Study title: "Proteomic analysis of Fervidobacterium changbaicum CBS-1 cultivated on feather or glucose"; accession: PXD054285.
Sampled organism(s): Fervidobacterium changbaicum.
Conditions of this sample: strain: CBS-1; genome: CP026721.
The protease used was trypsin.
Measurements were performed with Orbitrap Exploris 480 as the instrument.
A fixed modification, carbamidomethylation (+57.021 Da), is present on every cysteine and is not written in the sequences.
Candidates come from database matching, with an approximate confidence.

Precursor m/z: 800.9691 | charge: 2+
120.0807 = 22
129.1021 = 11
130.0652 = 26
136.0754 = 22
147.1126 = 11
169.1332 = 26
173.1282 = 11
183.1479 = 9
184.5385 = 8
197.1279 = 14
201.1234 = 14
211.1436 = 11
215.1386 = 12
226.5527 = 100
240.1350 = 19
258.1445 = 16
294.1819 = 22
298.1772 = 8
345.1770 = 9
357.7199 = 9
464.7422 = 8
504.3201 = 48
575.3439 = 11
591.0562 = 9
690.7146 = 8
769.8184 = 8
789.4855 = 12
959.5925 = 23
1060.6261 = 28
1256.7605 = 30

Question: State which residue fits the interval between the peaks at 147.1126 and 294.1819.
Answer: The two peaks differ by 147.0693; this matches phenylalanine (F), residue mass 147.0684.

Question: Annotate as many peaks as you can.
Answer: y1 +K = 147.11, y2 +F = 294.18, y4 +PI = 504.32, y7 +TLA = 789.49, y9 +GL = 959.59, y12 +PVT = 1256.76, b3 +GSL = 258.14, b4 +S = 345.18, y1-H2O = 129.10, b3-H2O = 240.14, internal PV-CO = 169.13, internal SL-CO = 173.13, internal PI-CO = 183.15, internal PV = 197.13, internal SL = 201.12, internal PI = 211.14, internal LT = 215.14, internal LSP = 298.18, F immonium = 120.08

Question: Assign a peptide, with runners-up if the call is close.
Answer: GSLSPVTGLTLAPIFK (confident)

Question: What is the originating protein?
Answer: Uncharacterized protein (CBS1_07155, A0AAE5XCQ6), residues 233 to 248.

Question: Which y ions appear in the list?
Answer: y1, y2, y4, y7, y9 and y12.

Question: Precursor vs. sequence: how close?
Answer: Taking 800.9691 as the calculated m/z, the error equals 0.0 ppm.